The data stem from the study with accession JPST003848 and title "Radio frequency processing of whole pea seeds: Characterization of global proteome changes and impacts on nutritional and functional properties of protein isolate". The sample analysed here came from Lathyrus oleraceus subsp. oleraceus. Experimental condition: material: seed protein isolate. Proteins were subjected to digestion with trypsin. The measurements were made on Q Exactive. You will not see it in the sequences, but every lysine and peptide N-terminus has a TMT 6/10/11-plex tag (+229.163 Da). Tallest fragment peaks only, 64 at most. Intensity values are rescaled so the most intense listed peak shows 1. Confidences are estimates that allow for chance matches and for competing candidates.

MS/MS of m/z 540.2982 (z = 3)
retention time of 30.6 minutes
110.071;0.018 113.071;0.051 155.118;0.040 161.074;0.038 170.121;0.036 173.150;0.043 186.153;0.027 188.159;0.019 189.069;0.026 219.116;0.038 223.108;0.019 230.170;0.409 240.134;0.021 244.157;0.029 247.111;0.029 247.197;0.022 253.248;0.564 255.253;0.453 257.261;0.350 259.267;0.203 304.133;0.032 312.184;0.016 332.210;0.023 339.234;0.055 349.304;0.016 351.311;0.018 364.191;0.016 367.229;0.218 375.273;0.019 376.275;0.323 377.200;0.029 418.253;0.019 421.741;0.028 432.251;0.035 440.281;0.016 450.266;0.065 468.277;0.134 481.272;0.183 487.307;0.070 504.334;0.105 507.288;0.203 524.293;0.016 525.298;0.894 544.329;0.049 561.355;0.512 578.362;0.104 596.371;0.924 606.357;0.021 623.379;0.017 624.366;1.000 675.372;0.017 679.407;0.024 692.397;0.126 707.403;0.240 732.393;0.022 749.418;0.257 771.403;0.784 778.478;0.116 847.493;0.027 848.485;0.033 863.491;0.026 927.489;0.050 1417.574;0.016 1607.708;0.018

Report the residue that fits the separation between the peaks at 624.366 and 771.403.
Here the gap is 147.037, a match for methionine (M) with oxidation with its residue mass of 147.035.

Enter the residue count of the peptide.
Residue count: 11.

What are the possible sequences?
HTGVM(+15.99)VGMGQK [almost certain, 99%]

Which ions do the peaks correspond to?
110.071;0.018 [imm. H] 113.071;0.051 [none] 155.118;0.040 [none] 161.074;0.038 [GM-CO internal] 170.121;0.036 [none] 173.150;0.043 [none] 186.153;0.027 [none] 188.159;0.019 [none] 189.069;0.026 [GM internal] 219.116;0.038 [VM(+15.99)-CO internal] 223.108;0.019 [none] 230.170;0.409 [tag ion] 240.134;0.021 [none] 244.157;0.029 [y2-NH3 2+] 247.111;0.029 [VM(+15.99) internal] 247.197;0.022 [none] 253.248;0.564 [none] 255.253;0.453 [none] 257.261;0.350 [none] 259.267;0.203 [none] 304.133;0.032 [GVM(+15.99) internal] 312.184;0.016 [none] 332.210;0.023 [none] 339.234;0.055 [a1] 349.304;0.016 [none] 351.311;0.018 [none] 364.191;0.016 [none] 367.229;0.218 [b1] 375.273;0.019 [none] 376.275;0.323 [y1] 377.200;0.029 [b5-H2O 2+] 418.253;0.019 [none] 421.741;0.028 [none] 432.251;0.035 [none] 440.281;0.016 [a2] 450.266;0.065 [b2-H2O] 468.277;0.134 [b2] 481.272;0.183 [none] 487.307;0.070 [y2-NH3] 504.334;0.105 [y2] 507.288;0.203 [b3-H2O] 524.293;0.016 [none] 525.298;0.894 [b3] 544.329;0.049 [y3-NH3] 561.355;0.512 [y3] 578.362;0.104 [none] 596.371;0.924 [a4] 606.357;0.021 [b4-H2O] 623.379;0.017 [none] 624.366;1.000 [b4] 675.372;0.017 [y4-NH3] 679.407;0.024 [none] 692.397;0.126 [y4] 707.403;0.240 [b5-CH4SO] 732.393;0.022 [y5-NH3] 749.418;0.257 [y5] 771.403;0.784 [b5] 778.478;0.116 [none] 847.493;0.027 [none] 848.485;0.033 [y6] 863.491;0.026 [b7-CH4SO] 927.489;0.050 [b7] 1417.574;0.016 [none] 1607.708;0.018 [none]

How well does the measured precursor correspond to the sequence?
The theoretical m/z is 540.2985, which gives an error of -0.6 ppm.

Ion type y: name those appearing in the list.
y1, y2, y3, y4, y5 and y6.

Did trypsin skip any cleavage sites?
There are none.

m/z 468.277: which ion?
m/z 468.277 is b2: the first 2 residues (HT), charge 1+.